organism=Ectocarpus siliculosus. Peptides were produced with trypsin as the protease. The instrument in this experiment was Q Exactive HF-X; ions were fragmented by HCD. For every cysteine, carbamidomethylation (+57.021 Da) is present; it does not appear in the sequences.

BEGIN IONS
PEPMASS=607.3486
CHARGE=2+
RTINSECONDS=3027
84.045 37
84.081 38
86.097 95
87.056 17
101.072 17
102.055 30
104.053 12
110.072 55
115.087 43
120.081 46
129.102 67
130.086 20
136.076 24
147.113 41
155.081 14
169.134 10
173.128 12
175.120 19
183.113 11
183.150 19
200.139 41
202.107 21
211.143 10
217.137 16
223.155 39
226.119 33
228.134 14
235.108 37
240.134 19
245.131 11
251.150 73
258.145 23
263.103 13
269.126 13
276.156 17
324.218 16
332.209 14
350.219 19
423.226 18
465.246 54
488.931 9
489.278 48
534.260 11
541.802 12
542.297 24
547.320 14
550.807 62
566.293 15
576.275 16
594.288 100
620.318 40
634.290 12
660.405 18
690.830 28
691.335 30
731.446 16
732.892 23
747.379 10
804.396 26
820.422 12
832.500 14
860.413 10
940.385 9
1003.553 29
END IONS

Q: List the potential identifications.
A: LPGNTALTTGLR [very high]

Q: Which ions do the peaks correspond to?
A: 175.12 (y_1) | 547.32 (y_5) | 660.41 (y_6) | 731.45 (y_7) | 1003.55 (y_10) | 550.81 (y_11++) | 211.14 (b_2) | 541.80 (y_11-H2O++) | 542.30 (y_11-NH3++) | 465.25 (b_5-H2O) | 183.15 (a_2) | 269.13 (int(PGN)) | 86.10 (imm(L/I)) | 87.06 (imm(N))

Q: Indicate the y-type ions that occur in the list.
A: y1, y5, y6, y7, y10 and y11.